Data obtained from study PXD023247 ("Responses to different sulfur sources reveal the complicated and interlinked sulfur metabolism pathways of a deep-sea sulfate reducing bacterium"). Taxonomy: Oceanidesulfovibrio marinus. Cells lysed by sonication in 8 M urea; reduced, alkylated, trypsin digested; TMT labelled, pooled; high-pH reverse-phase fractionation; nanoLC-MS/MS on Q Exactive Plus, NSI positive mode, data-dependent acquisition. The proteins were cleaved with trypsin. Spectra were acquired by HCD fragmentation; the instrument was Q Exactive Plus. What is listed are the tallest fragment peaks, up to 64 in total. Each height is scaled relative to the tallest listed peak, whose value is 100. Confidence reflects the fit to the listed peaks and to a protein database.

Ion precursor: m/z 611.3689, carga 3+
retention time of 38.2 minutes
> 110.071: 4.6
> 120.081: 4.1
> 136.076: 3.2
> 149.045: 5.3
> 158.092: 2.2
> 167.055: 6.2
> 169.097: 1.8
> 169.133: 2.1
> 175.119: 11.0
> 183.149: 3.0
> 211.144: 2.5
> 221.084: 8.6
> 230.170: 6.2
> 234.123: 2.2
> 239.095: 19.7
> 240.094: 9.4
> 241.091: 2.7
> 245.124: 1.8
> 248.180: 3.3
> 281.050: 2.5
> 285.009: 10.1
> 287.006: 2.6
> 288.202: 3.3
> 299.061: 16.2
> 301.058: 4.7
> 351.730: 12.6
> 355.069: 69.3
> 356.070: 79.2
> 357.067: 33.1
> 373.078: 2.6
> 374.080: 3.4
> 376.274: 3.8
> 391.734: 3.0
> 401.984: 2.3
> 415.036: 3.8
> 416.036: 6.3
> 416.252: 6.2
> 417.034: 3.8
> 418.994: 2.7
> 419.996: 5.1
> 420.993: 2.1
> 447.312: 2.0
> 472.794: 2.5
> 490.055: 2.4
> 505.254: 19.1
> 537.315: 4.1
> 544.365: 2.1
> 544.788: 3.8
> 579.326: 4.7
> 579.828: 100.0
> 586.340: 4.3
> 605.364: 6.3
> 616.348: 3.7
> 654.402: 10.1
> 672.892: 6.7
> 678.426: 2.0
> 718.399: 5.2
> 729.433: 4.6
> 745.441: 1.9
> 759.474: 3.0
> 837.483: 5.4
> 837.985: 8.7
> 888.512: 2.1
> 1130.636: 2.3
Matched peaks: 351.730 is b2²⁺, 175.119 is y1, 672.892 is b8²⁺, 605.364 is parent-H2O³⁺, 230.170 is whole tag, 416.252 is b3²⁺, 729.433 is b9²⁺, 537.315 is b5²⁺, 616.348 is b7²⁺, 759.474 is y7, 472.794 is b4²⁺, 1130.636 is b6, 158.092 is y1-NH3, 888.512 is y8, 245.124 is y2-NH3
Best candidate: (+229.16)-K(+229.16)DELEGTLILSR
Probability: 90%
Mods: a TMT 6/10/11-plex tag on the N-terminus and a TMT 6/10/11-plex tag on K1
Monoisotopic mass: 1831.0821 Da
Precursor mass error: +1.5 ppm
Bonds covered: 9 of 11
Protein: Small ribosomal subunit protein bS1 (DQK91_03295, A0A6P1ZKT8)
Location: 91-102
Residues whose order the peaks leave open: K1-D2, L10-S11